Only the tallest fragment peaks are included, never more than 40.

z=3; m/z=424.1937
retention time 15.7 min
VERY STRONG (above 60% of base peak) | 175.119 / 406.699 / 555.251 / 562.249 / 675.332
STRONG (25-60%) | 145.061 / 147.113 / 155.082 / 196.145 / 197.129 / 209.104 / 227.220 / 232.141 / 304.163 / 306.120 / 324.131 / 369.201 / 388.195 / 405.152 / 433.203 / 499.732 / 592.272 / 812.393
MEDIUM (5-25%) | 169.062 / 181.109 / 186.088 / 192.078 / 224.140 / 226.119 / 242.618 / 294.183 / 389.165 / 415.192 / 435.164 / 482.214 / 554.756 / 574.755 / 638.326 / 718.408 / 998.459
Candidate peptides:
- SGQGEHLEEER, 99%
Modified residues: none; Molecular formula: C50H79N17O22; Calculated mass: 1269.5586 Da; Explained intensity: 55%; Cleavages seen: 9 of 10; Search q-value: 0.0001; Protein's organism: Danio rerio; Observed mass: 1269.559 Da
Peak annotations:
175.119 → y1
304.163 → y2
433.203 → y3
562.249 → y4
675.332 → y5
812.393 → y6
406.699 → y6++
998.459 → y8
499.732 → y8++
592.272 → y10++
145.061 → b2
415.192 → y3-H2O
554.756 → y9-H2O++
555.251 → y9-NH3++
186.088 → internal GQ
306.120 → internal GEH-H2O
324.131 → internal GEH

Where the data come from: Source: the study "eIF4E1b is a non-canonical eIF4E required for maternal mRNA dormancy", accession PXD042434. Sample from Danio rerio. Proteins were digested with trypsin. Fragmentation: HCD.